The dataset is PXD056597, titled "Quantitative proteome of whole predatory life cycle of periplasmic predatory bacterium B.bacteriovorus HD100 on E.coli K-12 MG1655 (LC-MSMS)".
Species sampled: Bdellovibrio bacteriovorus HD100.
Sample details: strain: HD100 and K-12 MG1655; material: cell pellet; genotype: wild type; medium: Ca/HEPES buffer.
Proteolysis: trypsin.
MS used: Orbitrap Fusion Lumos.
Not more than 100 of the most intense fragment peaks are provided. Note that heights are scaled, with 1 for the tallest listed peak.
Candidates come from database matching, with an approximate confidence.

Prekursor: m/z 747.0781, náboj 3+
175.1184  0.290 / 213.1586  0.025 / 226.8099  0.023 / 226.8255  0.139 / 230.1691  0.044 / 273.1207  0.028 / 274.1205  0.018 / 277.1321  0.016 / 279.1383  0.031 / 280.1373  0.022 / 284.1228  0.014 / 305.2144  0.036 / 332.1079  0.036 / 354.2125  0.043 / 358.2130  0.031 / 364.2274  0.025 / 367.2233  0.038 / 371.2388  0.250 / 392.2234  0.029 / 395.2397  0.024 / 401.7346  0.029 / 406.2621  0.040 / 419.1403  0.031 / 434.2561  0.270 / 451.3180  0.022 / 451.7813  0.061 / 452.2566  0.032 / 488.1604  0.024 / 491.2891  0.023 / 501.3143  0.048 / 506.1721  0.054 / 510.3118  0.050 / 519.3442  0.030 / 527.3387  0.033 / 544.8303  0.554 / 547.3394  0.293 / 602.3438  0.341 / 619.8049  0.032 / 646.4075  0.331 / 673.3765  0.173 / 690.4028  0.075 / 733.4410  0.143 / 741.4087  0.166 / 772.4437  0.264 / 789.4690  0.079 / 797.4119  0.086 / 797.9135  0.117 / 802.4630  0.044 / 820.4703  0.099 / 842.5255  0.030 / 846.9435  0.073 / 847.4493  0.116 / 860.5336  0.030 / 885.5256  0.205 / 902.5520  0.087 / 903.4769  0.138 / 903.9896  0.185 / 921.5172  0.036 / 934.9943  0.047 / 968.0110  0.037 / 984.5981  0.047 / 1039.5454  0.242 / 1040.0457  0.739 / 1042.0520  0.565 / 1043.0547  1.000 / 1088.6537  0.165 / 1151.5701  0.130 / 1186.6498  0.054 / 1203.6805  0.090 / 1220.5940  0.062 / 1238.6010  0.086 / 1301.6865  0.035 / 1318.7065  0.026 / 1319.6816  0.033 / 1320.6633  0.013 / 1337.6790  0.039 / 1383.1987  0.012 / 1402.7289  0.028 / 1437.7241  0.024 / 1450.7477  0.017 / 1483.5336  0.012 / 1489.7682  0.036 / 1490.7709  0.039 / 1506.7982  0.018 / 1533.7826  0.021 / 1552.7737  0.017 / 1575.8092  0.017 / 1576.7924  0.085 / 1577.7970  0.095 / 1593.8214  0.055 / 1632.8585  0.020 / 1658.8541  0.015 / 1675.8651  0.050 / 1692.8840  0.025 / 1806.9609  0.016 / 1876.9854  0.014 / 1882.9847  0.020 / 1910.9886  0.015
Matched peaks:
y1	175.1184
IV internal	213.1586
intact tag	305.2144
TDD internal	332.1079
y3-NH3	354.2125
y3	371.2388
y6²⁺	395.2397
a1	406.2621
STDD internal	419.1403
b1	434.2561
y7²⁺	451.7813
y8²⁺	501.3143
y4-NH3	510.3118
a2	519.3442
y4	527.3387
y9²⁺	544.8303
b2	547.3394
y10²⁺	602.3438
b3	646.4075
y5-NH3	673.3765
y5	690.4028
b4	733.4410
precursor-NH3³⁺	741.4087
y6-NH3	772.4437
y6	789.4690
y14²⁺	797.4119
y14²⁺+i	797.9135
b5-H2O	802.4630
b5	820.4703
y15²⁺	846.9435
y15²⁺+i	847.4493
y7-NH3	885.5256
y7	902.5520
b6	921.5172
b14²⁺	934.9943
y8-NH3	984.5981
y9	1088.6537
b8	1151.5701
y10-NH3	1186.6498
y10	1203.6805
b9-H2O	1220.5940
b9	1238.6010
y11-NH3	1301.6865
y11	1318.7065
b10	1337.6790
y12-NH3	1402.7289
b11	1450.7477
y13-NH3	1489.7682
y13-NH3+i	1490.7709
y13	1506.7982
y14-H2O	1575.8092
y14-NH3	1576.7924
y14-NH3+i	1577.7970
y14	1593.8214
y15-NH3	1675.8651
y15	1692.8840
Leading candidate: [TMTpro]-EIVSSTDDSVIVYRPVR [0.99]
Mods: a TMTpro tag on the N-terminus
Mass error: -2.5 ppm
Matched intensity: 60%
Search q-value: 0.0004
Precursor neutral mass: 2238.212 Da
Stretches of unproven order: P15-V16